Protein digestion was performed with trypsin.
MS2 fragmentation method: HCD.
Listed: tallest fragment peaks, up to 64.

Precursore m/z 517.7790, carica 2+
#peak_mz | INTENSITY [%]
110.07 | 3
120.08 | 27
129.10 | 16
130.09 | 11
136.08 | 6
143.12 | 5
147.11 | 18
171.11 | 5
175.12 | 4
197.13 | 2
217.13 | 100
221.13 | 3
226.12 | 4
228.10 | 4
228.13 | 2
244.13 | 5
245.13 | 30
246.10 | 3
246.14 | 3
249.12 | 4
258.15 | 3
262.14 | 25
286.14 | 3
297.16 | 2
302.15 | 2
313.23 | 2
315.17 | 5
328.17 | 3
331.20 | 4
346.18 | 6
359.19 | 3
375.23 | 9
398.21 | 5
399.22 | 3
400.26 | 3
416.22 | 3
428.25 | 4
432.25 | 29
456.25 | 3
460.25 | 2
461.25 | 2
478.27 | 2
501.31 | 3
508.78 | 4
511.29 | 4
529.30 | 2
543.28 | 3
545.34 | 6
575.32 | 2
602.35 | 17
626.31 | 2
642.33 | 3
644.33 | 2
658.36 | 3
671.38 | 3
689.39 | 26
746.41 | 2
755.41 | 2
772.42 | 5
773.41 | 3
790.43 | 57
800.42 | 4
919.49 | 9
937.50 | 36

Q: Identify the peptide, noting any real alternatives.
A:
1. PFTSGLGLDK (confidence 99%)

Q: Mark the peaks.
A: 217.13 a2, 790.43 y8, 937.50 y9, 245.13 b2, 432.25 y4, 120.08 immonium F, 689.39 y7, 262.14 y2, 147.11 y1, 602.35 y6, 129.10 y1-H2O, 130.09 y1-NH3, 375.23 y3, 919.49 y9-H2O, 346.18 b3, 772.42 y8-H2O, 315.17 internal SGLG, 143.12 internal GL-CO, 244.13 y2-H2O, 171.11 internal GL, 249.12 internal FT, 508.78 prec-H2O^2+, 286.14 internal GLD, 642.33 b7-H2O, 328.17 b3-H2O, 359.19 internal TSGL, 221.13 internal FT-CO, 671.38 y7-H2O, 258.15 internal SGL, 460.25 y9-H2O^2+, 755.41 b8-H2O

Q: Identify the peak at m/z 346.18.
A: Assignment for m/z 346.18: b3, i.e. the first 3 residues (PFT), charge 1+.

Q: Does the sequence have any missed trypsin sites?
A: None were missed.

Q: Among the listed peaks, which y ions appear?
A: y1, y2, y3, y4, y6, y7, y8 and y9.

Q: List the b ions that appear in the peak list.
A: b2 and b3.